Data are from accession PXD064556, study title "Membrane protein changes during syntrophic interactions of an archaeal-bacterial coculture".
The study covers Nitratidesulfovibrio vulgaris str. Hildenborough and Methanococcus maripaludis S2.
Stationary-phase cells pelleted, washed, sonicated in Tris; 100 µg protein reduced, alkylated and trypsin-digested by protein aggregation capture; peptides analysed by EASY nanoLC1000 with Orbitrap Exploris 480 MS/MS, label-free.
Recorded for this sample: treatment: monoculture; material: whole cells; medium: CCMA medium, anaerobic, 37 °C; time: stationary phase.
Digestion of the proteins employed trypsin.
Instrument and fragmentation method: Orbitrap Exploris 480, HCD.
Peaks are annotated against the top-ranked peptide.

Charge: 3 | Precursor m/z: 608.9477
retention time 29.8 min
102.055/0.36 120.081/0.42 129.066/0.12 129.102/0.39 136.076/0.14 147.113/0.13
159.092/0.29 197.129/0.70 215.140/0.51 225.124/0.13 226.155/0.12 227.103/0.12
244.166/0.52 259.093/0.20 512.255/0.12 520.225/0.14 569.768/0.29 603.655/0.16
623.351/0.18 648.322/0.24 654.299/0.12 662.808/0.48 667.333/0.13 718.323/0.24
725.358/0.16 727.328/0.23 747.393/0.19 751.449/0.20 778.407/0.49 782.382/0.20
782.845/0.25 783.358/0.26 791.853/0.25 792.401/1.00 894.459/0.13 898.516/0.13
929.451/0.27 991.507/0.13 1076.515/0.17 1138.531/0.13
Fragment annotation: 520.225 [y4], 648.322 [y5], 747.393 [y6], 894.459 [y7], 512.255 [y8++], 1138.531 [y9], 569.768 [y9++], 662.808 [y10++], 727.328 [y11++], 791.853 [y12++], 259.093 [y2-H2O], 654.299 [y10-NH3++], 718.323 [y11-H2O++], 782.845 [y12-H2O++], 225.124 [b2-H2O], 102.055 [a1], 215.140 [a2], 120.081 [imm(F)], 159.092 [imm(W)]
ID: EIEEWDEFVKKDEE
Confidence in the match: 0.99
Other candidates: none
Mods: none
Monoisotopic mass: 1823.8101 Da
Precursor mass error: +6.1 ppm
Explained intensity: 45%
Bonds covered: 9 of 13
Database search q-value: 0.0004
Protein's organism: Methanococcus maripaludis
Precursor neutral mass: 1823.821 Da
Residues whose order the peaks leave open: E1-I2, K11-E14